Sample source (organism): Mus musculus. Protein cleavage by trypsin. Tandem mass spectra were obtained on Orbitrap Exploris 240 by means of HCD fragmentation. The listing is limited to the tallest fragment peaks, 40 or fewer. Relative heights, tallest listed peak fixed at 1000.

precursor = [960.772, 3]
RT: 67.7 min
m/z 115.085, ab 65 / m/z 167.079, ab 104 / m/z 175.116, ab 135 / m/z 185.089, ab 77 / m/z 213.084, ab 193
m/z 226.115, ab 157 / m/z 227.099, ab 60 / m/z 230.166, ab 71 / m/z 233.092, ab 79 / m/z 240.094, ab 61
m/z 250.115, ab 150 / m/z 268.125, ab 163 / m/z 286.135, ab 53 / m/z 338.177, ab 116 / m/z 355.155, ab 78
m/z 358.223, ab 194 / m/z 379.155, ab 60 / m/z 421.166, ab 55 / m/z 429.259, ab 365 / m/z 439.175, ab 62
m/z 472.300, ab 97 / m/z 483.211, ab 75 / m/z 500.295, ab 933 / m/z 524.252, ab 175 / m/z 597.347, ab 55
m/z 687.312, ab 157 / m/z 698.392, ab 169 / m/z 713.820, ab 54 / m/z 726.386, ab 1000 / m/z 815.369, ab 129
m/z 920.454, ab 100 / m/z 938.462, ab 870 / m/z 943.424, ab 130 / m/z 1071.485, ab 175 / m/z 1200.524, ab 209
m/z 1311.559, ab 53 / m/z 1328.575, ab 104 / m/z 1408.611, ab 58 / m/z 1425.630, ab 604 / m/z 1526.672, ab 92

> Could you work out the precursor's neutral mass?
Take the m/z, subtract 1.00728, multiply what remains by 3, and you get 2879.294 Da.

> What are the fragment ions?
167.079 [int(PS-H2O)], 175.116 [y1], 185.089 [int(PS)], 213.084 [int(PD)], 226.115 [int(PQ)], 227.099 [int(PE)], 230.166 [whole tag], 233.092 [int(TM)], 268.125 [int(PST-H2O)], 286.135 [int(PST)], 338.177 [y2], 355.155 [int(PQE)], 358.223 [b1], 421.166 [int(STMT)], 429.259 [b2], 439.175 [int(PEPD)], 472.300 [a3], 483.211 [int(PQEQ)], 500.295 [b3], 524.252 [y3], 597.347 [b4], 687.312 [y4], 698.392 [a5], 726.386 [b5], 815.369 [y5], 920.454 [b7-H2O], 938.462 [b7], 943.424 [y6], 1071.485 [y7], 1200.524 [y8], 1311.559 [y9-NH3], 1328.575 [y9], 1408.611 [y10-NH3], 1425.630 [y10], 1526.672 [y11]

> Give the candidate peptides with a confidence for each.
1) [TMT6plex]-QAAPEPDPSTMTPQEQQQYWYR - very strong, 99%

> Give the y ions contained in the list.
y1, y2, y3, y4, y5, y6, y7, y8, y9, y10 and y11.

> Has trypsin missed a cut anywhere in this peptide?
No missed sites.